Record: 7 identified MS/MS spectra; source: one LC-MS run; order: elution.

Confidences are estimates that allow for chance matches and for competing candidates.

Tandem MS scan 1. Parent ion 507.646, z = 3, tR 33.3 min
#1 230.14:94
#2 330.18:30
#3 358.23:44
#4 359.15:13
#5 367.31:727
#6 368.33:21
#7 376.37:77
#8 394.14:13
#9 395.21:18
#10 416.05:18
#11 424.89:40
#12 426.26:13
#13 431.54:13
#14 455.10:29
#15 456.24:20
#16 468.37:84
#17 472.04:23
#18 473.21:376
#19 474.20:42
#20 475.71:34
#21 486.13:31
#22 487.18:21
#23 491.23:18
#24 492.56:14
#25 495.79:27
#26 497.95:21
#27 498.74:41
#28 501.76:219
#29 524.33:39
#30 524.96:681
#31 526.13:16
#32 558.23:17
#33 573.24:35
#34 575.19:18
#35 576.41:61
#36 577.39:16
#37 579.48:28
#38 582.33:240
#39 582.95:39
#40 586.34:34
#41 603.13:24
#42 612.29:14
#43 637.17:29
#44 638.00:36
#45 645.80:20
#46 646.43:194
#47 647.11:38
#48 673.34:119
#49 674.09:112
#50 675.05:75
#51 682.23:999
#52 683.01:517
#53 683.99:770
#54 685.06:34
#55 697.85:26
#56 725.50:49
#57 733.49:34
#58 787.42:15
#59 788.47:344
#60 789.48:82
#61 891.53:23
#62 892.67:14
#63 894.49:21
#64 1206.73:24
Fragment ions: y1 376.37, y2 733.49, y2^2 367.31, y3^2 424.89, y4^2 468.37, y5^2 524.96, y6^2 582.33, b2 473.21, b3 586.34, b4 673.34, b5 788.47, a1 330.18, p-H2O^3 501.76, b2 isotope 474.20, b5 isotope 789.48
First choice: (tmt)-QDISDK(tmt)K(tmt), secure
Chemical formula: C58[13C]12H120N13[15N]3O20
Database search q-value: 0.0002
Protein: Calcium-binding protein 39 (CAB39, Q9Y376)
Species: Homo sapiens

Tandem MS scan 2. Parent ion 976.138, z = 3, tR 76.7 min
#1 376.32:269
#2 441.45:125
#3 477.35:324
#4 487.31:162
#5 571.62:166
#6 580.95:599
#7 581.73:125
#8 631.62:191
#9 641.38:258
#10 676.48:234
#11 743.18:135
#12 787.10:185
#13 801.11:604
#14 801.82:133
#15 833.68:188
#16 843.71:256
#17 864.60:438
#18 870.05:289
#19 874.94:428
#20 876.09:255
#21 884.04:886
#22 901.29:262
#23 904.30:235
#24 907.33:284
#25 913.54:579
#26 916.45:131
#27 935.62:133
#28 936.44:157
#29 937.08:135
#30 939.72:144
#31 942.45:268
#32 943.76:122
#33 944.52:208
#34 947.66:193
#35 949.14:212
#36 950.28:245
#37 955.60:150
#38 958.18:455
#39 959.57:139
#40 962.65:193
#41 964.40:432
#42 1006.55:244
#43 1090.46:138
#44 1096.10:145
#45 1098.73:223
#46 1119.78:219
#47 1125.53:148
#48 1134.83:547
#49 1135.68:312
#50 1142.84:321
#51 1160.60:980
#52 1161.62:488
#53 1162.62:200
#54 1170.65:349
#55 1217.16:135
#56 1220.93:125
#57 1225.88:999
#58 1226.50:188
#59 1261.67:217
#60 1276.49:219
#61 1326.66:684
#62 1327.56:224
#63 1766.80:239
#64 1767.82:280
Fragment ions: y1 376.32, y2 477.35, y4 676.48, y8 1160.60, y8^2 580.95, y9 1261.67, y9^2 631.62, y12^2 801.11, y15^2 959.57, y18^2 1134.83, y20^2 1220.93, y23^3 913.54, b4 487.31, b12 1326.66, b15^2 833.68, b16 1766.80, b16^2 884.04, b22^2 1225.88, b23^2 1276.49, y6-H2O 916.45, b6-H2O 641.38, b16-H2O^2 874.94, y8 isotope 1161.62, b12 isotope 1327.56, b16 isotope 1767.82
First choice: (ac)-M(ox)EPATAPRPDMAPELTPEEEQATK(tmt), probable
Chemical formula: C121[13C]4H201N30[15N]O45S2
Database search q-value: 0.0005
Protein: Tyrosine-protein phosphatase non-receptor type 9 (PTPN9, P43378)
Species: Homo sapiens

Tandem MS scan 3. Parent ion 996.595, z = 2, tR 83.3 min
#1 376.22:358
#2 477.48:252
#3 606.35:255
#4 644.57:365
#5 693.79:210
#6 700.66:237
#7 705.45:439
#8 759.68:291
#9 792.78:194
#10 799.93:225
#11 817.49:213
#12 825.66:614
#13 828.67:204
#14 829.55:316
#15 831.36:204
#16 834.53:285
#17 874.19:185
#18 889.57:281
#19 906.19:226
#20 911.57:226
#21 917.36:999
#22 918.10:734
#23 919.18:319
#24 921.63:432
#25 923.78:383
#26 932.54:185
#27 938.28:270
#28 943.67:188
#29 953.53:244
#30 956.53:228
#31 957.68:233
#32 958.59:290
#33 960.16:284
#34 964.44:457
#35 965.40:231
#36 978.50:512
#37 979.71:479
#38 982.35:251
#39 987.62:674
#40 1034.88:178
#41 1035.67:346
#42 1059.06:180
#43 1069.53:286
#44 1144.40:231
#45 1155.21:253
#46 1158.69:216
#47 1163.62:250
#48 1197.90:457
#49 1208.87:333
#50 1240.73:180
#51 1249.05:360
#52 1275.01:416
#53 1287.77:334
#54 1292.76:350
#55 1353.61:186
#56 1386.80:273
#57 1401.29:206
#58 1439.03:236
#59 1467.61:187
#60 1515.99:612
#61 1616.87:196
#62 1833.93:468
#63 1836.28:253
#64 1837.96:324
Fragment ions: y1 376.22, y2 477.48, y3 606.35, y4 705.45, y5 834.53, y6 921.63, y8 1163.62, y9 1292.76, y10^2 825.66, b2 700.66, b3 829.55, b4 958.59, b6 1158.69, b7 1287.77, b7^2 644.57, b8 1386.80, b9 1515.99, b10 1616.87, y5-NH3 817.49, p-H2O^2 987.62
First choice: (tmt)-LK(tmt)EELSEVETK(tmt), secure
Chemical formula: C80[13C]12H157N16[15N]3O28
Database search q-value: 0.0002
Protein: Early endosome antigen 1 (EEA1, Q15075)
Species: Homo sapiens

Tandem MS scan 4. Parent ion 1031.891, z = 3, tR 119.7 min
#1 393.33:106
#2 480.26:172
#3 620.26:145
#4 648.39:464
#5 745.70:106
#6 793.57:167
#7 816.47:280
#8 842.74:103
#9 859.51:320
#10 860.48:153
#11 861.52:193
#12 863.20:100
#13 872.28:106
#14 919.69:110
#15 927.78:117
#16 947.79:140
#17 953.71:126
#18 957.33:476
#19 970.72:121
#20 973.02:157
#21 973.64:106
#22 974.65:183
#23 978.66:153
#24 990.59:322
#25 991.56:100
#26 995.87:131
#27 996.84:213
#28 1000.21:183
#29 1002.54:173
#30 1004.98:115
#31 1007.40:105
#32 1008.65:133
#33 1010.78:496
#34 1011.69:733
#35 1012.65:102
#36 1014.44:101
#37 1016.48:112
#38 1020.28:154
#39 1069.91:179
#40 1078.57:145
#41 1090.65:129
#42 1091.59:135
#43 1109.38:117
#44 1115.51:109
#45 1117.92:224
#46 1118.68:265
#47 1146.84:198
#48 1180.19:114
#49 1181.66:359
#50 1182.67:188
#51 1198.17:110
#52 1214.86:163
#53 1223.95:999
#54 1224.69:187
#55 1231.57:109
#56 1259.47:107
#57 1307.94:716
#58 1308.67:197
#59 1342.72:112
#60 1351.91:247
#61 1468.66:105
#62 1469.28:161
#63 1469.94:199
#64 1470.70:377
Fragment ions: y5 861.52, y6 990.59, y11^2 793.57, y14^2 957.33, y17^2 1069.91, y19^2 1146.84, y21^2 1223.95, y21^3 816.47, y22^2 1259.47, y23^2 1307.94, b1 393.33, b2 480.26, b4 648.39, b7 859.51, b11 1181.66, b7 isotope 860.48, y6 isotope 991.56, b11 isotope 1182.67
First choice: (tmt)-YSPAPGGPPGAPTELLQQLEAEEK(tmt)R, secure
Chemical formula: C132[13C]8H223N33[15N]2O43
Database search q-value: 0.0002
Protein: Envoplakin (EVPL, Q92817)
Species: Homo sapiens

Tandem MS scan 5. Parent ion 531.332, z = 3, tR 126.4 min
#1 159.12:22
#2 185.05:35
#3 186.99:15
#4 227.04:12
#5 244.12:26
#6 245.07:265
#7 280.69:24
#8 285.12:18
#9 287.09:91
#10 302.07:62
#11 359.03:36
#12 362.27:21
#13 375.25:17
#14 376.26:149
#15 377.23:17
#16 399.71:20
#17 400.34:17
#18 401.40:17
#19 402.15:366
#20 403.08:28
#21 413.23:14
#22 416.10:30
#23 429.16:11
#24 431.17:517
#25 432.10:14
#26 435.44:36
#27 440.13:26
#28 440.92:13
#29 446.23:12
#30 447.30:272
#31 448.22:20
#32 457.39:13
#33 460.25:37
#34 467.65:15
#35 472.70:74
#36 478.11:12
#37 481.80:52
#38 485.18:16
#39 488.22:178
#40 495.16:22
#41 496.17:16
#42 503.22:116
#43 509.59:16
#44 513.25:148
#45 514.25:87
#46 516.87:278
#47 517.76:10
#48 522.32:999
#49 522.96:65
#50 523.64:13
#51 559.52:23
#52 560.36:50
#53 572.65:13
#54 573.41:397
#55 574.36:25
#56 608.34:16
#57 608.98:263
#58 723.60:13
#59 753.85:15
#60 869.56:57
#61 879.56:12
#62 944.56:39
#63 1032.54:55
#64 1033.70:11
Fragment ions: y1 376.26, y2 447.30, y3 560.36, y3^2 280.69, y4^2 362.27, b6 869.56, b6^2 435.44, b7 1032.54, b7^2 516.87, b8^2 573.41, y8-H2O^2 559.52, b9^2 or y9-H2O^2 608.98, y1 isotope 377.23, y2 isotope 448.22, b7 isotope 1033.70
First choice: (tmt)-QVDLLAYIAK(tmt), probable
Chemical formula: C69[13C]8H128N14[15N]2O19
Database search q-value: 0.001
Protein: Ubiquitin-conjugating enzyme E2 variant 3 (UEVLD, Q8IX04)
Species: Homo sapiens

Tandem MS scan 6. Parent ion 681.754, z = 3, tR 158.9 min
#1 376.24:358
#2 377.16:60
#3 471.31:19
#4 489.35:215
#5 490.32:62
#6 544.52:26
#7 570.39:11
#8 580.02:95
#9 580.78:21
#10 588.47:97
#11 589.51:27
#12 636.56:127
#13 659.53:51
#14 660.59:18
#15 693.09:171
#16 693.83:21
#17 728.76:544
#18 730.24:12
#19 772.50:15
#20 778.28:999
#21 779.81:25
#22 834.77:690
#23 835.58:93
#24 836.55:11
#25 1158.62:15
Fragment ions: y1 376.24, y2 489.35, y3 588.47, y4 659.53, y5 772.50, b9 1158.62, b9^2 580.02, b10^2 636.56, b11^2 693.09, b12^2 728.76, b13^2 778.28, b14^2 834.77, y2-H2O 471.31, y3-H2O 570.39, y1 isotope 377.16, y2 isotope 490.32, y3 isotope 589.51, y4 isotope 660.59
First choice: (tmt)-LTQTDELGALLAVLK(tmt), probable
Chemical formula: C87[13C]8H165N19[15N]2O27
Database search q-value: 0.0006
Protein: HEAT repeat-containing protein 6 (HEATR6, Q6AI08)
Species: Homo sapiens

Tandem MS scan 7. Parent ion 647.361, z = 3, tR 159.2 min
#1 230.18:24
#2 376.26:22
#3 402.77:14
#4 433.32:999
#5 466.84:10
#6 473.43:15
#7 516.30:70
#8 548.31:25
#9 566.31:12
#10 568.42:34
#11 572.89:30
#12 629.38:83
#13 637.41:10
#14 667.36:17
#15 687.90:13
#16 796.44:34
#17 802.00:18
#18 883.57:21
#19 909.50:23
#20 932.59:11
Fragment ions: y4 566.31, y5 667.36, y6 796.44, y7 909.50, b6 932.59, b8^2 572.89, b13^2 883.57, y3-H2O 433.32, y4-H2O 548.31
First choice: (tmt)-VSQFLQVLETDLYR, probable
Chemical formula: C86[13C]4H143N20[15N]O26
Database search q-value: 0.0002
Protein: Conserved oligomeric Golgi complex subunit 8 (COG8, Q96MW5)
Species: Homo sapiens

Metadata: Species sampled: Homo sapiens. The sample: fraction: 2. The protease here was trypsin. Note that the data were acquired on Orbitrap Fusion Lumos with CID fragmentation. Fragment tolerance: 0.5 m/z.